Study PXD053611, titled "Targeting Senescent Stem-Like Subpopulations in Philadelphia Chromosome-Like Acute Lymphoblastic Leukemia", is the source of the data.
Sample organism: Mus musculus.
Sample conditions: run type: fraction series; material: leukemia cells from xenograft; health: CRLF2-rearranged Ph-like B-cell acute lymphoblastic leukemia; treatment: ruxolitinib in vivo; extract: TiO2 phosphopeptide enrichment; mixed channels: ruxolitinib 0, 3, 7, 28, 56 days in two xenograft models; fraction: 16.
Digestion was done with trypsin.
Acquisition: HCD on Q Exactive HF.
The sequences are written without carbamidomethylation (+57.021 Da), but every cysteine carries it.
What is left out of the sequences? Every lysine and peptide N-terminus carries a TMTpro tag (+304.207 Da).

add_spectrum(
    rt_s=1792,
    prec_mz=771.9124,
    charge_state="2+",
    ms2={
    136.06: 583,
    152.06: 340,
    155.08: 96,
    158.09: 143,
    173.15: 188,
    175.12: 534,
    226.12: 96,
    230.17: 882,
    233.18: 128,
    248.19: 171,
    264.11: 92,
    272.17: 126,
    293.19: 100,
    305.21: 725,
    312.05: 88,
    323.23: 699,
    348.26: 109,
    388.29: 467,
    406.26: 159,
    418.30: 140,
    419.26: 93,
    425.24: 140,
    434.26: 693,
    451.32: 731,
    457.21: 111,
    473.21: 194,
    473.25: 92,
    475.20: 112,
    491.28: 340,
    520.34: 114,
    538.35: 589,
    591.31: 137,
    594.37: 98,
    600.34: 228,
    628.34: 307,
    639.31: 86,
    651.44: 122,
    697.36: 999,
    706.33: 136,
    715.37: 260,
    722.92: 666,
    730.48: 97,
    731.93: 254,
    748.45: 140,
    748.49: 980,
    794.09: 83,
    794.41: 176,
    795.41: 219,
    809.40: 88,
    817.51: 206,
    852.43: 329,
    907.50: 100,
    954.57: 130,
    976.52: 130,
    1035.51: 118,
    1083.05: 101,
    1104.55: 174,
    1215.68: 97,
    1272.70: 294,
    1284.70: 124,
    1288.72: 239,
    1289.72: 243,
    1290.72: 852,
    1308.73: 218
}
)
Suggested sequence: EGHS(ph)PLSK
ID confidence: very high, 99%
Modifications: phosphorylation on S4 | Elemental formula: C52[13C]14H110N13[15N]4O22P | Theoretical neutral mass: 1541.8100 Da | Intensity explained: 43% | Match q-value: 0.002 | From protein: Proliferation marker protein Ki-67 (Mki67, E9PVX6) | Organism: Mus musculus | Neutral mass: 1541.810 Da | Residues whose order the peaks leave open: none
Fragment matches: 305.21 [tag ion], 406.26 [a(1)], 434.26 [b(1)], 451.32 [y(1)], 491.28 [b(2)], 520.34 [y(2)-H2O], 538.35 [y(2)], 600.34 [a(3)], 628.34 [b(3)], 651.44 [y(3)], 697.36 [b(4)-H3PO4], 722.92 [prec-H3PO4 2+], 730.48 [y(4)-H2O], 748.49 [y(4)], 794.41 [b(5)-H3PO4], 817.51 [y(5)-H3PO4], 907.50 [b(6)-H3PO4], 954.57 [y(6)-H3PO4], 1035.51 [y(6)-NH3]